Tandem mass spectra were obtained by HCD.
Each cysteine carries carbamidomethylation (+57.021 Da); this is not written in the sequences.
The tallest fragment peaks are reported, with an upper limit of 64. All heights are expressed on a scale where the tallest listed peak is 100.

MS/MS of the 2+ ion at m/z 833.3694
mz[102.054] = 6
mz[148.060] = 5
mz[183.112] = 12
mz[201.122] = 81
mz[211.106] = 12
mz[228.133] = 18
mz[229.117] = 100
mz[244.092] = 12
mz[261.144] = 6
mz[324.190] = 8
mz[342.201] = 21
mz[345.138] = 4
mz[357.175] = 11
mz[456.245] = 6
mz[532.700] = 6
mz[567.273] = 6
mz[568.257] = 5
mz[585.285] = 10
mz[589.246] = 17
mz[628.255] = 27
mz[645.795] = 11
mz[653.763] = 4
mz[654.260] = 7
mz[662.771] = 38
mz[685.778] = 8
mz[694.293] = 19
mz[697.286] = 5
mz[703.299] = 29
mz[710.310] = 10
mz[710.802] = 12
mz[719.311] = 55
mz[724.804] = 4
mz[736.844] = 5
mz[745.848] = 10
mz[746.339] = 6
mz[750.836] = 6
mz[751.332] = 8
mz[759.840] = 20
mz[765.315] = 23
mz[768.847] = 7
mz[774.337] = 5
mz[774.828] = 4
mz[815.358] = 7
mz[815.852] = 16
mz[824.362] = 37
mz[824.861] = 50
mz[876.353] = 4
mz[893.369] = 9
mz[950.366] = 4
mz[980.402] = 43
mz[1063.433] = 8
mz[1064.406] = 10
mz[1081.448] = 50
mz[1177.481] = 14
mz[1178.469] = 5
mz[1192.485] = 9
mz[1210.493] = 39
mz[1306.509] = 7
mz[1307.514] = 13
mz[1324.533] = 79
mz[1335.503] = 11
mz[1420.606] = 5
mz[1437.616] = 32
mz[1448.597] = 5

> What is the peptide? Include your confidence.
Q(+0.98)VINETSQHHDDLE - firm

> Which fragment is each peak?
148.060: y1+ | 261.144: y2+ | 628.255: y5+ | 765.315: y6+ | 893.369: y7+ | 980.402: y8+ | 1081.448: y9+ | 1210.493: y10+ | 1324.533: y11+ | 662.771: y11++ | 1437.616: y12+ | 719.311: y12++ | 768.847: y13++ | 229.117: b2+ | 342.201: b3+ | 456.245: b4+ | 585.285: b5+ | 703.299: b12++ | 759.840: b13++ | 1063.433: y9-H2O+ | 1192.485: y10-H2O+ | 1307.514: y11-NH3+ | 653.763: y11-H2O++ | 654.260: y11-NH3++ | 710.310: y12-H2O++ | 710.802: y12-NH3++ | 211.106: b2-H2O+ | 324.190: b3-H2O+ | 567.273: b5-H2O+ | 568.257: b5-NH3+ | 694.293: b12-H2O++ | 750.836: b13-H2O++ | 751.332: b13-NH3++ | 102.054: a1+ | 201.122: a2+ | 824.362: parent-H2O++ | 824.861: parent-NH3++ | 228.133: int IN | 244.092: int NE | 345.138: int NET | 357.175: int INE

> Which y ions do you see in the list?
y1, y2, y5, y6, y7, y8, y9, y10, y11, y12 and y13.

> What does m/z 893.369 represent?
That's y7+ at m/z 893.369, in other words the last 7 residues (QHHDDLE), charge 1+.

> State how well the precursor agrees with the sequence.
The theoretical value, m/z 833.3712, yields a relative error of -2.1 ppm.

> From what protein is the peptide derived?
Vimentin (VIM, P08670), residues 453 to 466.